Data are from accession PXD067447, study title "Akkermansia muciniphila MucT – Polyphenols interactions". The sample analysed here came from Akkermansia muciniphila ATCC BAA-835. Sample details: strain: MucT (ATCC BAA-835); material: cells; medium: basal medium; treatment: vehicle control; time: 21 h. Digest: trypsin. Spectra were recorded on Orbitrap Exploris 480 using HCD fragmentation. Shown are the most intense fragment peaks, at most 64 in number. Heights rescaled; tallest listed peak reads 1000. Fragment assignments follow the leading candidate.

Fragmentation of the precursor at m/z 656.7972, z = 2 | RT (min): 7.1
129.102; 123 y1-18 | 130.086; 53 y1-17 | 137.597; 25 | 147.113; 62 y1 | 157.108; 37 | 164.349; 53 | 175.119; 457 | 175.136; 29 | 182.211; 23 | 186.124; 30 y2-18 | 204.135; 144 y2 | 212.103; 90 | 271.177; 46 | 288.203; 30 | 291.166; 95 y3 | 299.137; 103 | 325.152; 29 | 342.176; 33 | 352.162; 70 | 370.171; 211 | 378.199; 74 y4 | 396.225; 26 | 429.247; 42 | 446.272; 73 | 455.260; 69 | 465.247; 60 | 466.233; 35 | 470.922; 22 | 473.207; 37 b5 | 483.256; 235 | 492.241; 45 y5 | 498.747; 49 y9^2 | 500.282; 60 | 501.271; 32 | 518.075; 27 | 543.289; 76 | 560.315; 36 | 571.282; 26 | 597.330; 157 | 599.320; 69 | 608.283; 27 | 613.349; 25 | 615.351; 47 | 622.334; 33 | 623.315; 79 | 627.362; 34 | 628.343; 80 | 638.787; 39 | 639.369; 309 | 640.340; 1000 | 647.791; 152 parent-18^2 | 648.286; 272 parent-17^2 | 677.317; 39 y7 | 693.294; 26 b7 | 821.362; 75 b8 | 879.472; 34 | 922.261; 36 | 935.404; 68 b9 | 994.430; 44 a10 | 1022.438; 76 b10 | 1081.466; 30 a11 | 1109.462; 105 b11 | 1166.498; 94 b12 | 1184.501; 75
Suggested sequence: GSGDRYGQNSSGK
Match probability: 99%
Chemical formula: C51H81N19O22 | Theoretical neutral mass: 1311.5804 Da | Share of listed intensity explained: 29% | Bond coverage: 9 of 12 | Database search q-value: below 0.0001 | Protein's organism: Akkermansia muciniphila | Observed mass: 1311.580 Da